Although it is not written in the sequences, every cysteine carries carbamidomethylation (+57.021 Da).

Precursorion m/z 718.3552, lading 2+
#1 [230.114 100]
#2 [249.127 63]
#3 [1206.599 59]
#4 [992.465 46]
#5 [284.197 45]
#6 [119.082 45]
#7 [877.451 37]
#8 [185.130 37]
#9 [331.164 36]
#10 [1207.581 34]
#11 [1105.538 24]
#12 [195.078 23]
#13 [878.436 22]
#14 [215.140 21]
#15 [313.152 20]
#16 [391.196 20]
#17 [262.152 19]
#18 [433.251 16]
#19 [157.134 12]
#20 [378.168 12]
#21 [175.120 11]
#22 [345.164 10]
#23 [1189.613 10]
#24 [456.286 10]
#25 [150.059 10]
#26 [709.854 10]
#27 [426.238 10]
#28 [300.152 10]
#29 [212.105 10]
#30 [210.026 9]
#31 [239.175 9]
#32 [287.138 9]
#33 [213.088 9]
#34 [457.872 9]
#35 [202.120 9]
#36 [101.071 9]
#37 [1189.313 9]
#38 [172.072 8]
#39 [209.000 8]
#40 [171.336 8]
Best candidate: TQTLDGSQTLESR
Confidence: confident
Mods: none
Calculated mass: 1434.6951 Da
Matched intensity: 47%
Protein's organism: Marchantia polymorpha
Neutral mass: 1434.696 Da
Order not fixed by the main ion series: T1-Q2, G6-L10
Ion assignments: 175.120 y1 | 262.152 y2 | 391.196 y3 | 877.451 y8 | 992.465 y9 | 1206.599 y11 | 230.114 b2 | 331.164 b3 | 212.105 b2-H2O | 213.088 b2-NH3 | 313.152 b3-H2O | 426.238 b4-H2O | 202.120 a2 | 215.140 internal TL | 101.071 Imm-Q

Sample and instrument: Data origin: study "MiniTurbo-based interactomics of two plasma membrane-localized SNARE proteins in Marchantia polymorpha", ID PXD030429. Biological source: Marchantia polymorpha. Proteins were subjected to digestion with trypsin. Mass spectrometer: Q Exactive. Fragmentation method: HCD.